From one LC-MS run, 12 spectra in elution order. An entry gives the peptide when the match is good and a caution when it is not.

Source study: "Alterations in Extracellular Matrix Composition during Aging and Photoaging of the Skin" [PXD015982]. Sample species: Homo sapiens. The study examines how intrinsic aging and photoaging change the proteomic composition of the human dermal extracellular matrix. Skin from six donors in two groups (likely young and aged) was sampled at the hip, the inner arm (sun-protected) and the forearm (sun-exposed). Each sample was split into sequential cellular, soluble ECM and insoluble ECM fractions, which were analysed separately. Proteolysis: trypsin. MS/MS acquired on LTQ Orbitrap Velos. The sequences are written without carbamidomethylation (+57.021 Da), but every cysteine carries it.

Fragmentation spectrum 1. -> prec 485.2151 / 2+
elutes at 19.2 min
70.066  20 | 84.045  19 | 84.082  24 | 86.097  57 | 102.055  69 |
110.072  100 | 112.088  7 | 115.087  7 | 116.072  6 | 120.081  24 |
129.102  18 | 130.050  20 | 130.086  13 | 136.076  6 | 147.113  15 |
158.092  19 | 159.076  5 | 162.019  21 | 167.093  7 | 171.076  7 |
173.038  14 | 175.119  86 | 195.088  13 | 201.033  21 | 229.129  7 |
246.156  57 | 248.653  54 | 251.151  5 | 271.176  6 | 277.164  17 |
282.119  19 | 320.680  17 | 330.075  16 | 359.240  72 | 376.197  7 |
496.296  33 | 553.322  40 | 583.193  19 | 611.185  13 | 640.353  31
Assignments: nothing assigned
Proposed sequence: unidentified

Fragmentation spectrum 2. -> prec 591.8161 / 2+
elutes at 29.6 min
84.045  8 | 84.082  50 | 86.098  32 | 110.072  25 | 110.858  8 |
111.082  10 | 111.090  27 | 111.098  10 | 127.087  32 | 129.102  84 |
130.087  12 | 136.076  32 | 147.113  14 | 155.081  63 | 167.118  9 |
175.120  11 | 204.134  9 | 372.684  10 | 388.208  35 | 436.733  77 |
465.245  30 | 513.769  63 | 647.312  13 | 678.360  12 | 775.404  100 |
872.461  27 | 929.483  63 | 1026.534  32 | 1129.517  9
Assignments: nothing assigned
Proposed sequence: no confident match

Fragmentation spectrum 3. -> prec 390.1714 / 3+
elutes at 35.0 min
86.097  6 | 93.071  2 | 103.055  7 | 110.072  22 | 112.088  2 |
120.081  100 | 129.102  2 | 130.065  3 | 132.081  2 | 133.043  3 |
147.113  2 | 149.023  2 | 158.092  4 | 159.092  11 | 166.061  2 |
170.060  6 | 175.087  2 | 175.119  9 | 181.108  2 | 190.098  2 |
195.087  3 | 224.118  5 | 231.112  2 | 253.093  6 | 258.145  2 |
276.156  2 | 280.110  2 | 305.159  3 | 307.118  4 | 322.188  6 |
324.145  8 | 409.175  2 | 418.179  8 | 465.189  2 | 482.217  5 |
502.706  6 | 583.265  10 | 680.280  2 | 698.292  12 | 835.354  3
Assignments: 175.119 (y_1 +R), 322.188 (y_2 +F), 482.217 (y_3 +C), 583.265 (y_4 +T), 698.292 (y_5 +D), 835.354 (y_6 +H), 418.179 (y_6(2+)), 158.092 (y_1-NH3), 305.159 (y_2-NH3), 465.189 (y_3-NH3), 680.280 (y_5-H2O), 409.175 (y_6-H2O(2+)), 502.706 (y_7-NH3(2+)), 253.093 (int HD), 324.145 (int WH), 110.072 (imm(H)), 112.088 (imm(R-NH3)), 120.081 (imm(F)), 133.043 (imm(C(cam))), 159.092 (imm(W))
Proposed sequence: FWHDTCFR
Assignment confidence: firm
Protein: Four and a half LIM domains protein 1 (FHL1, Q13642)
Stretches of unproven order: F1-W2

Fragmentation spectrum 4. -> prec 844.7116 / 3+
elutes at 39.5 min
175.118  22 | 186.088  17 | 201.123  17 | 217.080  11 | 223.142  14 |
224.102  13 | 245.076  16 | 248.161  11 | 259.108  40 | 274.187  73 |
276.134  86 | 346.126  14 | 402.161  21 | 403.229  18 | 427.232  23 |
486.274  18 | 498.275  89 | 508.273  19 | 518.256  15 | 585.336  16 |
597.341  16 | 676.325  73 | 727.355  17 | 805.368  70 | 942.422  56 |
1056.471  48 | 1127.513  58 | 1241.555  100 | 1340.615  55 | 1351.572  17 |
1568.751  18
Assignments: 175.118 (y_1 +R), 274.187 (y_2 +V), 403.229 (y_3 +E), 518.256 (y_4 +D), 676.325 (y_6 +AS), 805.368 (y_7 +E), 942.422 (y_8 +H), 1056.471 (y_9 +N), 1127.513 (y_10 +A), 1241.555 (y_11 +N), 1340.615 (y_12 +V), 727.355 (y_13(2+) +L), 276.134 (b_2 +FQ), 259.108 (b_2-NH3), 186.088 (int GQ), 217.080 (int DE-CO), 245.076 (int DE), 346.126 (int DET), 402.161 (int QSAD)
Proposed sequence: FQSADETGQDLVNANHEASDEVR
Assignment confidence: firm
Protein: Spectrin alpha chain, erythrocytic 1 (SPTA1, P02549)
Stretches of unproven order: F1-Q2, S3-D10, A18-S19

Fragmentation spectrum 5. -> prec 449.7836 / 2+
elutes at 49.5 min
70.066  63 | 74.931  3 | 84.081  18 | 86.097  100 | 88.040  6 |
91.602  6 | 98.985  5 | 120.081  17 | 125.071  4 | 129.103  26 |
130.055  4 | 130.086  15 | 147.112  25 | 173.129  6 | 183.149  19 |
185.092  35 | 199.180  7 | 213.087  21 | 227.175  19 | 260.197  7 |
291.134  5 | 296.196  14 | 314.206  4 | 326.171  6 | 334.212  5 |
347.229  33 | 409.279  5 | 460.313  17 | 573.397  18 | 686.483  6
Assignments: 147.112 (y_1 +K), 260.197 (y_2 +I), 573.397 (y_5 +TVL), 686.483 (y_6 +L), 213.087 (b_2 +[-17.0265]-QT), 326.171 (b_3 +L), 129.103 (y_1-H2O), 130.086 (y_1-NH3), 185.092 (a_2), 199.180 (int LI-CO), 227.175 (int LI), 296.196 (int LTV-H2O), 314.206 (int LTV), 84.081 (imm(K-NH3)), 86.097 (imm(L/I))
Proposed sequence: [-17.0265]-QTLTVLIK
Assignment confidence: firm
Protein: Protocadherin gamma-C3 (PCDHGC3, Q9UN70)
Stretches of unproven order: Q1-T2, T4-L6

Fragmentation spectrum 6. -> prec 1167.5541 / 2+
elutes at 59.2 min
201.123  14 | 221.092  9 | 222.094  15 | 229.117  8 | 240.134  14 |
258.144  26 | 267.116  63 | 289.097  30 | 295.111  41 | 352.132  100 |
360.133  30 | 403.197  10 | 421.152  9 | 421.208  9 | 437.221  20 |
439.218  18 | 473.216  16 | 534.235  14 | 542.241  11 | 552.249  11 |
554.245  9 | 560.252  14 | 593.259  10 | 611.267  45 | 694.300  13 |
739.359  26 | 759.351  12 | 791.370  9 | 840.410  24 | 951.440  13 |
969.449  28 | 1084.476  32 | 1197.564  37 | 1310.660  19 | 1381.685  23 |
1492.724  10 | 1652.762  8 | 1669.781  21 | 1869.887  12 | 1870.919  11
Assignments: 439.218 (y_3 +YEK), 554.245 (y_4 +D), 611.267 (y_5 +G), 739.359 (y_6 +K), 840.410 (y_7 +T), 969.449 (y_8 +E), 1084.476 (y_9 +D), 1197.564 (y_10 +L), 1381.685 (y_12 +AI), 1669.781 (y_14 +CQ), 1869.887 (y_16 +SL), 295.111 (b_2 +MY), 352.132 (b_3 +G), 552.249 (b_5 +IS), 258.144 (y_2-H2O), 421.208 (y_3-H2O), 593.259 (y_5-H2O), 951.440 (y_8-H2O), 1492.724 (y_13-NH3), 1652.762 (y_14-NH3), 534.235 (b_5-H2O), 267.116 (a_2), 201.123 (int IS), 221.092 (int YG), 229.117 (int LD), 289.097 (int CQ), 360.133 (int CQA), 473.216 (int LCQA)
Proposed sequence: MYGISLCQAILDETKGDYEK
Assignment confidence: firm
Protein: Annexin A1 (ANXA1, P04083)
Stretches of unproven order: M1-Y2, C7-Q8, A9-I10, Y18-K20

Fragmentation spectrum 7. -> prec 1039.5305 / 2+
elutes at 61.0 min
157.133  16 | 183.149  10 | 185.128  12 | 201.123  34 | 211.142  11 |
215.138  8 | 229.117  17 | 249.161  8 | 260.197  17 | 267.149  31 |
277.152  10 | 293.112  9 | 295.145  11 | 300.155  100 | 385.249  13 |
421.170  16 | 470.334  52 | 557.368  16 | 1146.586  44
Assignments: 260.197 (y_2 +LK), 470.334 (y_4 +PL), 557.368 (y_5 +S), 1146.586 (y_11), 185.128 (b_2 +AI), 300.155 (b_3 +D), 157.133 (a_2), 183.149 (int PL-CO), 201.123 (int ID-CO), 211.142 (int PL), 229.117 (int ID), 293.112 (int YE), 421.170 (int YEQ)
Proposed sequence: AIDIYEQVGTNAMDSPLLK
Assignment confidence: good
Protein: Alpha-soluble NSF attachment protein (NAPA, P54920)
Stretches of unproven order: A1-I2, I4-V8, G9-D14, P16-L17, L18-K19

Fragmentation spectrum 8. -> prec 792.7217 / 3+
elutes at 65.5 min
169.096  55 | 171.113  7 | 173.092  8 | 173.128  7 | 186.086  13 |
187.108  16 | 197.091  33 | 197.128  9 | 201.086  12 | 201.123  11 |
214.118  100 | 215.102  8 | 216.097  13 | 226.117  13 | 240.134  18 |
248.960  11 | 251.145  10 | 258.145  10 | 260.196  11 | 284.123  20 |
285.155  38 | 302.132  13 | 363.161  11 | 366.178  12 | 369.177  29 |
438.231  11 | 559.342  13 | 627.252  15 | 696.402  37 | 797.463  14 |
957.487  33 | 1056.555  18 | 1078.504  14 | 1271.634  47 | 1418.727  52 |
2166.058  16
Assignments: 260.196 (y_2 +LK), 559.342 (y_5 +LDA), 696.402 (y_6 +H), 797.463 (y_7 +T), 957.487 (y_8 +C), 1056.555 (y_9 +V), 1271.634 (y_11 +SQ), 1418.727 (y_12 +F), 214.118 (b_2 +VN), 285.155 (b_3 +A), 197.091 (b_2-NH3), 169.096 (int SV-H2O), 173.092 (int AE-CO), 186.086 (int NA), 187.108 (int SV), 201.086 (int AE), 215.102 (int VD), 216.097 (int SQ), 284.123 (int SVD-H2O), 302.132 (int SVD), 366.178 (int HLD)
Proposed sequence: VNAEGSVDSVFSQVCTHLDALK
Assignment confidence: good
Protein: Adenylate kinase isoenzyme 1 (AK1, P00568)
Stretches of unproven order: V1-N2, E4-V10, S12-Q13, L18-A20, L21-K22

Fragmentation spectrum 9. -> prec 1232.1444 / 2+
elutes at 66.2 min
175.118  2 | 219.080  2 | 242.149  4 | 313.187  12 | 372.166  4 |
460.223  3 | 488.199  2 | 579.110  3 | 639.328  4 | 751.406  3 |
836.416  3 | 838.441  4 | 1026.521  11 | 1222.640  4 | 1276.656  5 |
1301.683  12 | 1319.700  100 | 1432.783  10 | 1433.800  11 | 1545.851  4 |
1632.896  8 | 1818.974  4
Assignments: 175.118 (y_1 +R), 751.406 (y_7), 838.441 (y_8 +S), 1026.521 (y_10 +ST), 1222.640 (y_12 +PV), 1319.700 (y_13 +P), 1432.783 (y_14 +L), 1545.851 (y_15 +L), 1632.896 (y_16 +S), 242.149 (b_2 +LQ), 313.187 (b_3 +A), 460.223 (b_4 +M[+15.9949]), 1301.683 (y_13-H2O), 639.328 (b_6-CH4SO), 219.080 (int AM[+15.9949]), 372.166 (int WGQ)
Proposed sequence: LQAM[+15.9949]WGQSLLPPVSTSFTTGGLR
Assignment confidence: firm
Protein: Tenascin-X (TNXB, P22105)
Stretches of unproven order: L1-Q2, W5-Q7, P12-V13, S14-T15, F17-L22

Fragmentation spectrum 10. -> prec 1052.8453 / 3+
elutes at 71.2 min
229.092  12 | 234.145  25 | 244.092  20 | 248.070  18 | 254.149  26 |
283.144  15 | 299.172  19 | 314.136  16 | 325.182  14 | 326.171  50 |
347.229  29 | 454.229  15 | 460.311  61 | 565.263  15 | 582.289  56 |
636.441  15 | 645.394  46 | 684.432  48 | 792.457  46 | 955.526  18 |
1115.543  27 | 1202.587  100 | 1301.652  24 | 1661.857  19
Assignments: 234.145 (y_2 +SK), 347.229 (y_3 +L), 460.311 (y_4 +L), 645.394 (y_6 +GQ), 792.457 (y_7 +F), 955.526 (y_8 +Y), 1115.543 (y_9 +C), 1202.587 (y_10 +S), 1301.652 (y_11 +V), 314.136 (b_3-H2O), 229.092 (int NN), 244.092 (int DQ), 248.070 (int SC), 299.172 (int GQL), 326.171 (int PLD), 454.229 (int PLDQ), 582.289 (int PLDQQ)
Proposed sequence: TTEPLDQQAGSLNNESGLVSCYFGQLLSK
Assignment confidence: good
Protein: Isoform 2 of Serpin B12 (SERPINB12, Q96P63-2)
Stretches of unproven order: T1-L18, G24-Q25, S28-K29

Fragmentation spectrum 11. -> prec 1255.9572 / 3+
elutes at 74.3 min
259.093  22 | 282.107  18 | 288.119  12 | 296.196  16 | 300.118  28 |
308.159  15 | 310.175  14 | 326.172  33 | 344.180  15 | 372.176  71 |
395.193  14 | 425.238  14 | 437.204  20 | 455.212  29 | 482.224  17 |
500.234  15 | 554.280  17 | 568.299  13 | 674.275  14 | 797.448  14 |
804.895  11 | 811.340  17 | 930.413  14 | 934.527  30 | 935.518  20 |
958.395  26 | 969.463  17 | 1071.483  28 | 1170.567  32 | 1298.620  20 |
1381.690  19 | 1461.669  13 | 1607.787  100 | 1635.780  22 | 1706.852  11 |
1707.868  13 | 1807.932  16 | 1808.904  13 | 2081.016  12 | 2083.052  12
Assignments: 310.175 (y_2 +YK), 797.448 (y_6), 1381.690 (y_11), 1607.787 (y_13 +PE), 1706.852 (y_14 +V), 2081.016 (y_17 +SWT), 372.176 (b_3 +LEE), 568.299 (b_5-H2O), 344.180 (a_3), 259.093 (int EE), 282.107 (int PDS-H2O), 288.119 (int TDA), 300.118 (int PDS), 308.159 (int VPE-H2O), 326.172 (int VPE), 500.234 (int PDSLS), 674.275 (int PEGQFD), 1707.868 (y_14 iso1)
Proposed sequence: LEELTVTDATPDSLSLSWTVPEGQFDHFLVQYK
Assignment confidence: good
Protein: Tenascin-X (TNXB, P22105)
Stretches of unproven order: L1-E3, L4-L16, S17-T19, P21-E22, G23-H27, F28-Q31, Y32-K33

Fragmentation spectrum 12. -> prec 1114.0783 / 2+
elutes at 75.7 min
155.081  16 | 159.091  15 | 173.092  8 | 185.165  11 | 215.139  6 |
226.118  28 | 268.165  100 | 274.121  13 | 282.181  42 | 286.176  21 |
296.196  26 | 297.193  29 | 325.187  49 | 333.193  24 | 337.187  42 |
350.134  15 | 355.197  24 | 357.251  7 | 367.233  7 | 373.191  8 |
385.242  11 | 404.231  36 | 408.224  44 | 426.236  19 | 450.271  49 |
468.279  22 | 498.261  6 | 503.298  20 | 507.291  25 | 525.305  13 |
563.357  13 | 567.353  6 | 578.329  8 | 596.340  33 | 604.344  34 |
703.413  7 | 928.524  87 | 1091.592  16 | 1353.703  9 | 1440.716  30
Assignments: nothing assigned
Proposed sequence: no confident match